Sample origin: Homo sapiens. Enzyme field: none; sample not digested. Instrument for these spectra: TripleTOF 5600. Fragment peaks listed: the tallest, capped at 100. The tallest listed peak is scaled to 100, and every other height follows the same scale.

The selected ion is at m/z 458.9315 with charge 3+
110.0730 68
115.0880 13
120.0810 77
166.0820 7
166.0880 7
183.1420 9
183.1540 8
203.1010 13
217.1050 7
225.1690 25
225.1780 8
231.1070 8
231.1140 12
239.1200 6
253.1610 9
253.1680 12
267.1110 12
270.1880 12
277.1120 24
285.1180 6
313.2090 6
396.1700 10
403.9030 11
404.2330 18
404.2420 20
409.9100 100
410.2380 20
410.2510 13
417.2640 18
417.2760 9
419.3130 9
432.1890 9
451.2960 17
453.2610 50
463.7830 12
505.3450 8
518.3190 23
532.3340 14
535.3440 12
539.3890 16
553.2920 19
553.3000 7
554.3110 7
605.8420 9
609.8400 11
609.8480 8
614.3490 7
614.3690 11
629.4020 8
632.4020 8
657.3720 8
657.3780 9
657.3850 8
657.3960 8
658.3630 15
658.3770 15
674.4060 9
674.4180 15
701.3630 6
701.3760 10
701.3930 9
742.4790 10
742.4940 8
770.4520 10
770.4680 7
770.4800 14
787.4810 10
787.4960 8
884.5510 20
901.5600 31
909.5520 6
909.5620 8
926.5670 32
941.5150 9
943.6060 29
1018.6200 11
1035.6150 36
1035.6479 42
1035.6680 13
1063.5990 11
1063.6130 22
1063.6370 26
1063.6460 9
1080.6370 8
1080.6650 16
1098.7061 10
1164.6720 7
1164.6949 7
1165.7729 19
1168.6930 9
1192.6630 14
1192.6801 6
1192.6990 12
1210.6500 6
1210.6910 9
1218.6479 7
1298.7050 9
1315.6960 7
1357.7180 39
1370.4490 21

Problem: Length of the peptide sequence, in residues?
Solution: 10 residues.

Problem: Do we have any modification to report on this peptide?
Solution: No, none.

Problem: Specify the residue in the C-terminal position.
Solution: Phenylalanine [F].

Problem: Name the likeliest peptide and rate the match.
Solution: RLFTRLRHEF
Probability: 0.99

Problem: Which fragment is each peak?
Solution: 110.0730 is immonium H, 120.0810 is immonium F, 166.0880 is y1, 253.1680 is b2-NH3, 270.1880 is b2, 277.1120 is y2-H2O, 417.2640 is b3, 432.1890 is y3, 453.2610 is precursor-NH3³⁺, 463.7830 is b7-NH3²⁺, 518.3190 is b4, 532.3340 is b8-NH3²⁺, 553.3000 is y8²⁺, 609.8400 is y9²⁺, 657.3850 is b5-NH3, 674.4060 is b5, 701.3760 is y5, 770.4680 is b6-NH3, 787.4960 is b6, 926.5670 is b7-NH3, 941.5150 is y7-NH3, 943.6060 is b7, 1063.6370 is b8-NH3, 1080.6650 is b8, 1192.6630 is b9-NH3, 1218.6479 is y9

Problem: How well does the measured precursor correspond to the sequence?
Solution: Against the calculated m/z of 458.9300, the error is +3.4 ppm.

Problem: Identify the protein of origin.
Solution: Interferon-induced GTP-binding protein Mx1 (MX1, P20591), residues 402 to 411.

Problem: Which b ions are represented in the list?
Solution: b2, b3, b4, b5, b6, b7 and b8.